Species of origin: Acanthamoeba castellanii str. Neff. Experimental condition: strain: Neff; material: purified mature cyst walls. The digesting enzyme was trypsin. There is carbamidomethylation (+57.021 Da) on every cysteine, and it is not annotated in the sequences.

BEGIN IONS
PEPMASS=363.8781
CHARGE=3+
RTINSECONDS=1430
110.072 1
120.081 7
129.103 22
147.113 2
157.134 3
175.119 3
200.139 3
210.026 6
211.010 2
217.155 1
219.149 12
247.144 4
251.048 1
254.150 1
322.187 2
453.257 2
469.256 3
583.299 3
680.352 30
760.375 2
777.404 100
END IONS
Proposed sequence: LAKPPNFFR
Estimated confidence: high, 99%
Other contenders: -
Formula: C53H80N14O11; Intensity explained: 75%; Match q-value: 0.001; Organism: Acanthamoeba castellanii
Fragment matches:
777.40 → y6
680.35 → y5
120.08 → immonium F
469.26 → y3
175.12 → y1
583.30 → y4
200.14 → internal-AK
157.13 → a2
760.38 → y6-NH3
322.19 → y2
453.26 → y7++